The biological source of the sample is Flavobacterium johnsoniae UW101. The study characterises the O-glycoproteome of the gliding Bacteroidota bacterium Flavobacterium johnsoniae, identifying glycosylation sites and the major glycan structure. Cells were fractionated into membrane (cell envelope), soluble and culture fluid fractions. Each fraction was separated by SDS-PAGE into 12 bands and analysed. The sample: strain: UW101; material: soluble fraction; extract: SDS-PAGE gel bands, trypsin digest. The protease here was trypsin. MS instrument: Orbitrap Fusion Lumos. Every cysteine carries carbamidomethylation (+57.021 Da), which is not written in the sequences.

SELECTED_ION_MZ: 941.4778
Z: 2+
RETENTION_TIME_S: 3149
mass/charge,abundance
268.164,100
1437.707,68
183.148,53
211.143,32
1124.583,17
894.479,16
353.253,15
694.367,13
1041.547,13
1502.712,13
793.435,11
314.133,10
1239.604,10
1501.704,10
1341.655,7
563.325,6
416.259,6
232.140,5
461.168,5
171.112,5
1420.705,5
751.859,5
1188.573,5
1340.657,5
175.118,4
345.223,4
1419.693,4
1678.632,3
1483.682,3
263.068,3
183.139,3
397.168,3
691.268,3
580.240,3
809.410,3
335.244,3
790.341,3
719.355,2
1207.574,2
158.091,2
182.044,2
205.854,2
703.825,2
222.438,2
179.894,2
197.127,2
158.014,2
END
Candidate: (+26.02)-ALGIPTDM(+15.99)FTVMFAIGR (prob. 90%)
Modifications: an acetaldehyde adduct on the N-terminus and oxidation on M8 | Precursor error: -6.3 ppm | Bond coverage: 12 of 16 | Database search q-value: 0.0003 | Organism: Flavobacterium johnsoniae | Observed mass: 1880.941 Da
Peaks accounted for: 158.091 = y1-NH3; 171.112 = internal LG; 175.118 = y1; 183.148 = a2; 211.143 = b2; 232.140 = y2; 263.068 = internal DM(+15.99); 268.164 = b3; 314.133 = internal PTD; 345.223 = y3; 416.259 = y4; 461.168 = internal PTDM(+15.99); 563.325 = y5; 694.367 = b7; 793.435 = y7; 894.479 = y8; 1041.547 = y9; 1124.583 = y10-CH4SO; 1188.573 = y10; 1239.604 = y11-CH4SO; 1340.657 = y12-CH4SO; 1341.655 = y12-CH4SO M+1; 1437.707 = y13-CH4SO; 1501.704 = y13; 1502.712 = y13 M+1